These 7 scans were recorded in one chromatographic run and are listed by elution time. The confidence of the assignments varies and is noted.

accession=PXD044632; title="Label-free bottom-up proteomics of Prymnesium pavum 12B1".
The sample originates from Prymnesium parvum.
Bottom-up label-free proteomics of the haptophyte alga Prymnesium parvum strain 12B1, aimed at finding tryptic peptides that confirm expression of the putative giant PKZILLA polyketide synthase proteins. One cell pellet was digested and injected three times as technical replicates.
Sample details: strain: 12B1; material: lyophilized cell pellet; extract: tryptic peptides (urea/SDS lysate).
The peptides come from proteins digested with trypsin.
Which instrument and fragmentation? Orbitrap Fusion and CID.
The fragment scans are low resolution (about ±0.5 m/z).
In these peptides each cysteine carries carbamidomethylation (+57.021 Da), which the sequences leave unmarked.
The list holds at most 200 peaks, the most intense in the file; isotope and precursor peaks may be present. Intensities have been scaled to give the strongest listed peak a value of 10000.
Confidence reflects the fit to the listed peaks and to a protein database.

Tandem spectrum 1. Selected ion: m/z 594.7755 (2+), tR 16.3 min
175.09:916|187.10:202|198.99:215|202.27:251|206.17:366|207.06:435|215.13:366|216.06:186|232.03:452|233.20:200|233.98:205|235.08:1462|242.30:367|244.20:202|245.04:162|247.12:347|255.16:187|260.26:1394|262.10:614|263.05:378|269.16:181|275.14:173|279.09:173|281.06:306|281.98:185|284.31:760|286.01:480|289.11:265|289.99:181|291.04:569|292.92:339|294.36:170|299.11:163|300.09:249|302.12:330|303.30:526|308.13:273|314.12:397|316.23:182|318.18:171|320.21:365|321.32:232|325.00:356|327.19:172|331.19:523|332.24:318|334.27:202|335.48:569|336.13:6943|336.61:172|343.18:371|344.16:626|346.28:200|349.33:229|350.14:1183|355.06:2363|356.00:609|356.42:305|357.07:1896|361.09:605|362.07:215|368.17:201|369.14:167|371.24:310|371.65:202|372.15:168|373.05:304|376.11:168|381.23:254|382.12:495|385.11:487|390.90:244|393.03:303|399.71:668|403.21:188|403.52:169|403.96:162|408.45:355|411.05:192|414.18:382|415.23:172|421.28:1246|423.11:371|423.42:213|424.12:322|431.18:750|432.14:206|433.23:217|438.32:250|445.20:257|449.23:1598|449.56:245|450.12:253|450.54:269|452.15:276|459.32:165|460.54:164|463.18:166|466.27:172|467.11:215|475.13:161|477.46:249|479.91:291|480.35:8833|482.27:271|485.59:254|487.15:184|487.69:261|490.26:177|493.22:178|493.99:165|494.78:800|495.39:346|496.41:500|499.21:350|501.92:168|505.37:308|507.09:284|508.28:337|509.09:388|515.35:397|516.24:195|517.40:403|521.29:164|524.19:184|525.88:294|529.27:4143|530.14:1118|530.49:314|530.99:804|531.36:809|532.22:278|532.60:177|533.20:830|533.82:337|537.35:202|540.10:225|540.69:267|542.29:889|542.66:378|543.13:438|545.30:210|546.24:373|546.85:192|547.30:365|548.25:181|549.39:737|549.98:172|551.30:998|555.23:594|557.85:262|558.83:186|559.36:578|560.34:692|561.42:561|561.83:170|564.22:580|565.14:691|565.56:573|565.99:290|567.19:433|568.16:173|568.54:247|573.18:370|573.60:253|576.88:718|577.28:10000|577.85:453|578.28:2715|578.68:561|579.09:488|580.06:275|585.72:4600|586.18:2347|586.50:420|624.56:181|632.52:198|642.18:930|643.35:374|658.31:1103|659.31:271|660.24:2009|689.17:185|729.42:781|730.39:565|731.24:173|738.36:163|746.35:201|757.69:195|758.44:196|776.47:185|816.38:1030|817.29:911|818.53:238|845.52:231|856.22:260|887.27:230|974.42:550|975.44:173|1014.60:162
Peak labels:
y1 +R 175.09
y4 +PEQ 529.27
y5 +E 658.31
y7 +SA 816.38
y9 +SA 974.42
b2 +VD 215.13
b3 +S 302.12
b7 660.24
b4-H2O 355.06
b7-H2O 642.18
a2 187.10
parent-H2O(2+) 585.72
b4-H2O M+1 356.00
y4 M+1 530.14
b7-H2O M+1 643.35
y5 M+1 659.31
y9 M+1 975.44
Peptide candidates:
* VDSASAEPEQR (90%)
Precursor mass error: -4.5 ppm; Explained intensity: 18%; Source protein: Uncharacterized protein (AB1Y20_000524, A0AB34K5K9); Location: 747-757; Neutral mass: 1187.536 Da

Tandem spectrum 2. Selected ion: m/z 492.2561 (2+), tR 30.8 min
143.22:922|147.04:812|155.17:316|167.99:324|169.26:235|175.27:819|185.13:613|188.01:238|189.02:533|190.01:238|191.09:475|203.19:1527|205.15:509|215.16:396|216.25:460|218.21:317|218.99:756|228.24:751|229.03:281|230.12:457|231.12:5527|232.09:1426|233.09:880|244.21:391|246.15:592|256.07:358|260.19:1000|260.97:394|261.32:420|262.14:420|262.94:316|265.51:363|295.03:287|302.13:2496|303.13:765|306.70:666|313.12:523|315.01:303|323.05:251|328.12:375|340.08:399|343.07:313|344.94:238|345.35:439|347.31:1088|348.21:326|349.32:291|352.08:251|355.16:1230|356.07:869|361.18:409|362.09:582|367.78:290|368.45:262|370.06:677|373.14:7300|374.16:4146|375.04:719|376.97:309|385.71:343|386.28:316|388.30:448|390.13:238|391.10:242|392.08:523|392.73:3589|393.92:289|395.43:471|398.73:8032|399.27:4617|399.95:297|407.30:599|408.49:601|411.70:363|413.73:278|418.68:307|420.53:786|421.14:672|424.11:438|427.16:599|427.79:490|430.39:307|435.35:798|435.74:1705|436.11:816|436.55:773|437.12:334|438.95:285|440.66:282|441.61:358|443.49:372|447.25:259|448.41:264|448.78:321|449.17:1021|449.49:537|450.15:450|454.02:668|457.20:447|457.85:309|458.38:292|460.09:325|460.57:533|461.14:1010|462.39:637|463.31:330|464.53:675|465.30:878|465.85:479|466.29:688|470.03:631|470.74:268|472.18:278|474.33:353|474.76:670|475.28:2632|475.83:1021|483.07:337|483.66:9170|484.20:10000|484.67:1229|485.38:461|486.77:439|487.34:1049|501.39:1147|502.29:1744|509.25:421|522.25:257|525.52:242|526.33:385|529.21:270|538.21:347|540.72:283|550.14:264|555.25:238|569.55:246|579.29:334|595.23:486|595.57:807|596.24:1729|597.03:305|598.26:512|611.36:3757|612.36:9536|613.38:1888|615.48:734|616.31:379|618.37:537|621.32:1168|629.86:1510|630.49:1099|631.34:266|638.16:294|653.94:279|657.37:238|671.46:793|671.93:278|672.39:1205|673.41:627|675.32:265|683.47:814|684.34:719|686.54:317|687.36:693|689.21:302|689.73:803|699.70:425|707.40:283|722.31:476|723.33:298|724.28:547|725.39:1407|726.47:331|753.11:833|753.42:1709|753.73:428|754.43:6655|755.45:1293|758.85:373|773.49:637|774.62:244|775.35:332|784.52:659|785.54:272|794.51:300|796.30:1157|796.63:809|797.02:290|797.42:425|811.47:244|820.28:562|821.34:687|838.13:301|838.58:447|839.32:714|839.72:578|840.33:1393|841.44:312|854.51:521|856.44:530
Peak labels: nothing assigned
Peptide candidates: not identified
Neutral mass: 982.498 Da

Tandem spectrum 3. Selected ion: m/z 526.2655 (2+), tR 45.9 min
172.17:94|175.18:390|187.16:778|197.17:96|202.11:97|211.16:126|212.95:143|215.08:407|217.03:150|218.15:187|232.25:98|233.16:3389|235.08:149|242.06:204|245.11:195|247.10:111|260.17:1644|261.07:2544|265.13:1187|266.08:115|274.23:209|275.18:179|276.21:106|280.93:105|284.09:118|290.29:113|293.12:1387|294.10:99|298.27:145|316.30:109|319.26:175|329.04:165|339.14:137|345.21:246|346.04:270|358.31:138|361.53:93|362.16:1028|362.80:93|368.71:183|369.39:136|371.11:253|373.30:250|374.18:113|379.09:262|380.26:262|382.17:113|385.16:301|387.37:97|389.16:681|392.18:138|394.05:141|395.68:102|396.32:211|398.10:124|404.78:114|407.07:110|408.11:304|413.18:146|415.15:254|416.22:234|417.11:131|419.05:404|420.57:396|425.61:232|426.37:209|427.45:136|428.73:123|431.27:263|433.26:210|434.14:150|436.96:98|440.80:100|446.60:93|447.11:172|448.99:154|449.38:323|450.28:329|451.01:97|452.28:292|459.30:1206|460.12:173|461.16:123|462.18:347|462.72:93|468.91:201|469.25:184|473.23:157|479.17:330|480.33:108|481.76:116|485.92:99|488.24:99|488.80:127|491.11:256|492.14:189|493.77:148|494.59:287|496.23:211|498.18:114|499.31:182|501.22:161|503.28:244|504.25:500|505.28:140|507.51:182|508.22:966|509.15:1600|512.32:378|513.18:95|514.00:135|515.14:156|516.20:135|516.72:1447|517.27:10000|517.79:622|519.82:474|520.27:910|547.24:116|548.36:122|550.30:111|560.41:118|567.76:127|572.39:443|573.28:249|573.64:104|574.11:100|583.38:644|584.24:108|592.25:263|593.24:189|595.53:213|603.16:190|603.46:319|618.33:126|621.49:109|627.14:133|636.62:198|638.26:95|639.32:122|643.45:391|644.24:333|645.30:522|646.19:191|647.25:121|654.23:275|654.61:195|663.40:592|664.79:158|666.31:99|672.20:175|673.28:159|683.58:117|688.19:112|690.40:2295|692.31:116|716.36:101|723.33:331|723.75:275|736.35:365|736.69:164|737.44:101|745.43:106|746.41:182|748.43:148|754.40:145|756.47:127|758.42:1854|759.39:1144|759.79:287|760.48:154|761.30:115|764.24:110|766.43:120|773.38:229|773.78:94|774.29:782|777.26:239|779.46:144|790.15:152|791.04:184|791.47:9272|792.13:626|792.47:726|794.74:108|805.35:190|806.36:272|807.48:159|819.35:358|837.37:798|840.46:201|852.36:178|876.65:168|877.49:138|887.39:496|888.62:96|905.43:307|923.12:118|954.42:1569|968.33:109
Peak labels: nothing assigned
Peptide candidates: no confident match
Neutral mass: 1050.516 Da

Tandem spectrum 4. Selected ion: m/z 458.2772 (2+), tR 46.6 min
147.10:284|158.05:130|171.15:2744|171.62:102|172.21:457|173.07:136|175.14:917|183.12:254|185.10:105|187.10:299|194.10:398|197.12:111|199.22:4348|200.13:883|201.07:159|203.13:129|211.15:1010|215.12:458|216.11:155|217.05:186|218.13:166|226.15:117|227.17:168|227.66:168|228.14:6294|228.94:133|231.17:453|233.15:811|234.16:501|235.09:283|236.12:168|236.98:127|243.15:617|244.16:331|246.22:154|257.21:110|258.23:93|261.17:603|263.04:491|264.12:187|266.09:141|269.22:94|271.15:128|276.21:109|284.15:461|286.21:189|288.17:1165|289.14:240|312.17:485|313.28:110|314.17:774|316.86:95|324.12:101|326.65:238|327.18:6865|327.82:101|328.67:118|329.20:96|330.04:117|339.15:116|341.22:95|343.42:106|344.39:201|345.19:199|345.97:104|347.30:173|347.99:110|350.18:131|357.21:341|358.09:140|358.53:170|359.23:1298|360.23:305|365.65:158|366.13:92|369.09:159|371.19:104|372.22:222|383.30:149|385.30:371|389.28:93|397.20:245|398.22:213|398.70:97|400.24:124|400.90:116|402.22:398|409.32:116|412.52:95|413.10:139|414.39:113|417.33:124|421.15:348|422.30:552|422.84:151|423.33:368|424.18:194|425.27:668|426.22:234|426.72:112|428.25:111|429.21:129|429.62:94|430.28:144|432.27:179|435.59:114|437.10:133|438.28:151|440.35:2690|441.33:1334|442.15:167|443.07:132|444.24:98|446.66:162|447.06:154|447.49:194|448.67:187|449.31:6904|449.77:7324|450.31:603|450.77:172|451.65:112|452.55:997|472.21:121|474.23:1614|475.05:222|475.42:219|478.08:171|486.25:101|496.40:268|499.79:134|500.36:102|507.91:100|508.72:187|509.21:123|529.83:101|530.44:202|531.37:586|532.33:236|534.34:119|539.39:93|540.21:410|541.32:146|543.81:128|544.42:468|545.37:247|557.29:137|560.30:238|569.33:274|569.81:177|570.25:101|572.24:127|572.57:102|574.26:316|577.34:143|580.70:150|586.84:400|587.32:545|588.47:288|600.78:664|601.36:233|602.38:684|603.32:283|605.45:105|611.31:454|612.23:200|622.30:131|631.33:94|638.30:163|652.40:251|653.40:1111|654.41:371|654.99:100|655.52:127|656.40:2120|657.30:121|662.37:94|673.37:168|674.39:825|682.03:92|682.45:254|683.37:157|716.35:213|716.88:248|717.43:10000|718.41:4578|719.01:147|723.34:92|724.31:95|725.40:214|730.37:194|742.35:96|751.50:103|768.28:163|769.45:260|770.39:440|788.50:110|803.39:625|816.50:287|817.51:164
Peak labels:
y1 +K 147.10
y5 531.37
y6 +A 602.38
y7 +D 717.43
y7(2+) 359.23
y8 +V 816.50
b2 +VV 199.22
b3 +D 314.17
b4 +A 385.30
b6 +AL 569.33
b7 +I 682.45
b8 +S 769.45
a2 171.15
parent-H2O(2+) 449.31
y5 M+1 532.33
y6 M+1 603.32
y7 M+1 718.41
y8 M+1 817.51
Peptide candidates:
* VVDAALISK (65%)
Neutral mass: 914.540 Da

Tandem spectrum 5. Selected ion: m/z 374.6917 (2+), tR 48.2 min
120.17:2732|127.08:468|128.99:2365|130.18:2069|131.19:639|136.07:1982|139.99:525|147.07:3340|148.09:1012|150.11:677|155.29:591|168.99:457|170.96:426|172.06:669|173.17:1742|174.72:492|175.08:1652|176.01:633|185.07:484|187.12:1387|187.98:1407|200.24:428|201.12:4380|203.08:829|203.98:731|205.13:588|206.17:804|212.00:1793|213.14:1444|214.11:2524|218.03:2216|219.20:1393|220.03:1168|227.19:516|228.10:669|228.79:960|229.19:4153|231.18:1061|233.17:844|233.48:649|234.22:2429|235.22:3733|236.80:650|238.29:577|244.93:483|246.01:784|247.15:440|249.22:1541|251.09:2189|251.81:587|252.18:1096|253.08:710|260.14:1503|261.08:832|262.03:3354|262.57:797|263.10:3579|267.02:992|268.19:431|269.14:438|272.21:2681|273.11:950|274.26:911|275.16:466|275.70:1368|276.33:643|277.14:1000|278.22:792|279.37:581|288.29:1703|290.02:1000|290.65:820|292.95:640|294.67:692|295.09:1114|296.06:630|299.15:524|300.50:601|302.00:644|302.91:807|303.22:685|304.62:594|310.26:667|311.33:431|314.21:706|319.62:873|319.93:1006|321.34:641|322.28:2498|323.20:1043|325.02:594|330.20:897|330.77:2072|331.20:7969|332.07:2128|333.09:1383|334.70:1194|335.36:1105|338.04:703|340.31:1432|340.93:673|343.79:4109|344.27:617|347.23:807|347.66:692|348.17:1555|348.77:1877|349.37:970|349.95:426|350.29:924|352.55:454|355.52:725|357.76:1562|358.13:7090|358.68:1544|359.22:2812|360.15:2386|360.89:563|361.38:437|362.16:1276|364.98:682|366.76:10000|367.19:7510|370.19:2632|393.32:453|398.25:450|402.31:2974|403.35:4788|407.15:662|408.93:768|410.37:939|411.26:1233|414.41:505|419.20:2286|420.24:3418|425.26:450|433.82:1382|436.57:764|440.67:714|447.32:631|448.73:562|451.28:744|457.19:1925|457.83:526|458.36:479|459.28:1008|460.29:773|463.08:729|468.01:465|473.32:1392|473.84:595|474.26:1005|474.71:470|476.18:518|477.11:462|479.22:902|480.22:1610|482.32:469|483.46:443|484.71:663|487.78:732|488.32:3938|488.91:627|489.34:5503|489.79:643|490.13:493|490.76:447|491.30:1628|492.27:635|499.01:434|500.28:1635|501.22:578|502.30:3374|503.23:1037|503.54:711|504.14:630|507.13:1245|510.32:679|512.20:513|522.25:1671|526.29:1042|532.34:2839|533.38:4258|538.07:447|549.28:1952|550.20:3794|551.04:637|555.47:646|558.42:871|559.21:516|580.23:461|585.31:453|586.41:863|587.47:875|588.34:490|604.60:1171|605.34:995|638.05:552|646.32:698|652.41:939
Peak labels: nothing assigned
Peptide candidates: none found
Neutral mass: 747.369 Da

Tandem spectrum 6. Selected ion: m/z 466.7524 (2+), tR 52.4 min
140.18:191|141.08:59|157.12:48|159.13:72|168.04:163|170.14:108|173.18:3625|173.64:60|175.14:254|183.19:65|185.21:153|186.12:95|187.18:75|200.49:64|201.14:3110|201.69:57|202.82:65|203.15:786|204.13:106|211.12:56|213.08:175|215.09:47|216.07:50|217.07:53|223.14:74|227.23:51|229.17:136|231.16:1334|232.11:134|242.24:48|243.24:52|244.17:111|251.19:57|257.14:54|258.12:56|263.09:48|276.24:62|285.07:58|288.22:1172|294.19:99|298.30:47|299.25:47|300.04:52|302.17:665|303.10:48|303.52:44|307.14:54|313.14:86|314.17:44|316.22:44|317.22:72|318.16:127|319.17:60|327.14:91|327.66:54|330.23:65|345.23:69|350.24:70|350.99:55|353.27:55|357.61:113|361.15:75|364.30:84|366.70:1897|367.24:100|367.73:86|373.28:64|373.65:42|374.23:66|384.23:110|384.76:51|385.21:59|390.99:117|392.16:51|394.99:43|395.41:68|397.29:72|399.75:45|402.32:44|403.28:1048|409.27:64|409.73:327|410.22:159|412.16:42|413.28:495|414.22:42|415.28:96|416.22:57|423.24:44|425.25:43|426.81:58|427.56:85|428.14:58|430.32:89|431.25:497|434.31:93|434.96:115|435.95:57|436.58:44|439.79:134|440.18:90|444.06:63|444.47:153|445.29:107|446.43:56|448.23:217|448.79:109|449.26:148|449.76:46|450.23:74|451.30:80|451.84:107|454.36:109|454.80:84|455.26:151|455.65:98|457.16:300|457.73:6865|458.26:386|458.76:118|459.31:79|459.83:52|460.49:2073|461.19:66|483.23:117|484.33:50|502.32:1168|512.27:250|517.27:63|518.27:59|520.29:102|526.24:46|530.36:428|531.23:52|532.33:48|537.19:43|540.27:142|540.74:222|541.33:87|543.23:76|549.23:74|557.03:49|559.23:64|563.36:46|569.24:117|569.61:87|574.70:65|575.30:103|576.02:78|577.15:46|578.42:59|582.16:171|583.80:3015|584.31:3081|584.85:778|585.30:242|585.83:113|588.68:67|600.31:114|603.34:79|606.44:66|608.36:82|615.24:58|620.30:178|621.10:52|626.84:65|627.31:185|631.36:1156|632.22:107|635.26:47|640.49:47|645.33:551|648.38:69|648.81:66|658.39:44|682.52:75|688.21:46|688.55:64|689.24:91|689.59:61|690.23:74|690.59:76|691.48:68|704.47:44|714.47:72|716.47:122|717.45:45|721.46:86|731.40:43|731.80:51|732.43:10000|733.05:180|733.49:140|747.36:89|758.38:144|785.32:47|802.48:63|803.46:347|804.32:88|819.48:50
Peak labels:
y1 +R 175.14
y2 +L 288.22
y3 +D 403.28
y4 +V 502.32
y5 +E 631.36
y6 +T 732.43
y6(2+) 366.70
b2 +SI 201.14
b3 +T 302.17
b4 +E 431.25
b5 +V 530.36
b6 +D 645.33
b4-H2O 413.28
b5-H2O 512.27
a2 173.18
parent-H2O(2+) 457.73
b4-H2O M+1 414.22
b5 M+1 531.23
y5 M+1 632.22
Peptide candidates:
* SITEVDLR (99%)
Precursor mass error: -7.7 ppm; Explained intensity: 56%; Source protein: Uncharacterized protein (AB1Y20_004064, A0AB34J6S8); Location: 90-97; Neutral mass: 931.490 Da

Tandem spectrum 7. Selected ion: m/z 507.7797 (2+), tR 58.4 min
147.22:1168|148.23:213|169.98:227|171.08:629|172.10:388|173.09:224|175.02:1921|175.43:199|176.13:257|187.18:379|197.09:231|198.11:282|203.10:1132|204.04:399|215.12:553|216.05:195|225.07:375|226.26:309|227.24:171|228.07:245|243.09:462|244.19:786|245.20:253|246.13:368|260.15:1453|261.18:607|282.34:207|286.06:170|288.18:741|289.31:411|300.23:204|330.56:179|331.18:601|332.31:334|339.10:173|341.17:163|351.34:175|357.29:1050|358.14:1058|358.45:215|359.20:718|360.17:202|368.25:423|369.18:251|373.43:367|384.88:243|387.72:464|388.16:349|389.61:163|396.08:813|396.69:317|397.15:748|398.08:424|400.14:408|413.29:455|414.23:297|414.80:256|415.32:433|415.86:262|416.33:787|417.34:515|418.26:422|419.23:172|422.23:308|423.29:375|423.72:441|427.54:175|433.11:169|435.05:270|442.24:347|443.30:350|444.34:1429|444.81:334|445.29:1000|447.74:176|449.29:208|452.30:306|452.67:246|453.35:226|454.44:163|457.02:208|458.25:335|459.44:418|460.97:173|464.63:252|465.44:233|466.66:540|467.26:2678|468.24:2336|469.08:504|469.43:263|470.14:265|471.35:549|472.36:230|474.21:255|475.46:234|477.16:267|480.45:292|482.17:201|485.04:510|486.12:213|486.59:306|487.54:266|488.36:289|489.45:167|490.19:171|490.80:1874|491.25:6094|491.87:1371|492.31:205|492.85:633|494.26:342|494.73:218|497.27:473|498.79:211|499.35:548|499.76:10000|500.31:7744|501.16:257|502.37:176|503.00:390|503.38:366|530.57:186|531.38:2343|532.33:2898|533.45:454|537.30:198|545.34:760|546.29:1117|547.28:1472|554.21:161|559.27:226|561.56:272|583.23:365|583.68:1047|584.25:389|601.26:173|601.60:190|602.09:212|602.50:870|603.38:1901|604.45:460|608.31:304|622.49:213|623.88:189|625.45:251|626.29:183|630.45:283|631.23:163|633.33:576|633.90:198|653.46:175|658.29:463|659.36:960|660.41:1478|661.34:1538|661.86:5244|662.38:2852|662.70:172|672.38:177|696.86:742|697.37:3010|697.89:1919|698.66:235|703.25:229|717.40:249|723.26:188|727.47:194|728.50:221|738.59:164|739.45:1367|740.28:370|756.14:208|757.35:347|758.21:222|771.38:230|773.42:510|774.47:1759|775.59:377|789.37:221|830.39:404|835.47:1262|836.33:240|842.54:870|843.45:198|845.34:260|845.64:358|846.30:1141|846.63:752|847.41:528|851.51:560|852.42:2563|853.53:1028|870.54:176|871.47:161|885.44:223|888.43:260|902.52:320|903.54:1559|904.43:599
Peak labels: nothing assigned
Peptide candidates: not identified
Neutral mass: 1013.545 Da